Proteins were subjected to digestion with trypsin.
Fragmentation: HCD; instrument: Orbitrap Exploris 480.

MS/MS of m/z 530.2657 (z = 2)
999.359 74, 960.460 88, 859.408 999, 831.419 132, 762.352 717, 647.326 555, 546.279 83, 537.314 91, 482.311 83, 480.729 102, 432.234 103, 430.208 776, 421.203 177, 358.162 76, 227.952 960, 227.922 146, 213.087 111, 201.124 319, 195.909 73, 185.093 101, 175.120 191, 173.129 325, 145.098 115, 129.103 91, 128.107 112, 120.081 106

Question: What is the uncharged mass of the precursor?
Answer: 1058.517 Da = 2 × (m/z − 1.00728).

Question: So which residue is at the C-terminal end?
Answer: Arginine, written R.

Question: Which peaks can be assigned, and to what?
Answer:
175.120	y1+ +R
432.234	y3+ +WA
546.279	y4+ +N
647.326	y5+ +T
762.352	y6+ +D
859.408	y7+ +P
430.208	y7++
960.460	y8+ +T
480.729	y8++
201.124	b2+ +VT
421.203	y7-H2O++
173.129	a2+
185.093	int. PD-CO
213.087	int. PD

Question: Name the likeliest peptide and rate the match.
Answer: VTPDTNWAR [confident, 99%]

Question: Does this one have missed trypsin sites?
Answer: No, none.

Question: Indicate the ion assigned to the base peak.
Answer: The m/z 859.408 peak is y7+, meaning the last 7 residues (PDTNWAR), charge 1+.